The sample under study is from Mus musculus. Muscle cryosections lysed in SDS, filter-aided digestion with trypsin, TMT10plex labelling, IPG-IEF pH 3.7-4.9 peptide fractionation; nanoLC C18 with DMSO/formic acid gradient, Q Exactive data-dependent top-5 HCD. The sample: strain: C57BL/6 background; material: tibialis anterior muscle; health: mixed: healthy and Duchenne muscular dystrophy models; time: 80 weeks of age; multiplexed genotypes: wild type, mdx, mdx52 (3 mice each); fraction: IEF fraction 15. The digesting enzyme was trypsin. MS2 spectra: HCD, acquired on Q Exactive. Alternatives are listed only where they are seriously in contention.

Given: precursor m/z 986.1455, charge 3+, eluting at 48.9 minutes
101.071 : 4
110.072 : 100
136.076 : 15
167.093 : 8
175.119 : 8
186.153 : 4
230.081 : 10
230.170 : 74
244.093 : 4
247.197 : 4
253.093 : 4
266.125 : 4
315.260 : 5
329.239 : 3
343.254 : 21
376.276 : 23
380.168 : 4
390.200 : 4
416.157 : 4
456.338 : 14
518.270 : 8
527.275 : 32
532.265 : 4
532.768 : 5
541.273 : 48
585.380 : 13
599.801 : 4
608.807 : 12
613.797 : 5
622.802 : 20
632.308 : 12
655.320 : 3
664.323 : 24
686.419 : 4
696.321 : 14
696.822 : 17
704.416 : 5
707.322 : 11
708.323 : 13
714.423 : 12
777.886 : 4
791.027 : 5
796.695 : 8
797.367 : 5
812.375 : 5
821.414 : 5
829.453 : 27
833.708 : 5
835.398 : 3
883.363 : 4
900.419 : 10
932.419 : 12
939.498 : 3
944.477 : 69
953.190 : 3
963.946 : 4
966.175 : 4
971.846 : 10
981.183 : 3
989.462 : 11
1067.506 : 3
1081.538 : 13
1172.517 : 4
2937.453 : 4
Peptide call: (tmt)-LLEEDDHYM(ox)INEDQQGGHQLIIT (prob. 90%)
Modifications: a TMT 6/10/11-plex tag on the N-terminus and oxidation on M9
Calculated monoisotopic mass: 2955.4123 Da
Precursor error: +0.8 ppm
Matched intensity: 62%
Bonds covered: 9 of 22
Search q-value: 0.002
From protein: Obscurin (Obscn, A2AAJ9)
Stretches of unproven order: I10-T23
Peak identities: 101.071 [immonium Q], 110.072 [immonium H], 136.076 [immonium Y], 230.170 [tag ion], 244.093 [int NE], 253.093 [int DH], 266.125 [int HQ], 315.260 [a1], 343.254 [b1], 380.168 [int QGGH], 416.157 [int DHY], 456.338 [b2], 532.265 [b7-18^2], 532.768 [b7-18^2 M+1], 541.273 [b7^2], 585.380 [b3], 613.797 [b8-18^2], 622.802 [b8^2], 696.321 [b9^2], 696.822 [b9^2 M+1], 714.423 [b4], 829.453 [b5], 944.477 [b6], 1081.538 [b7]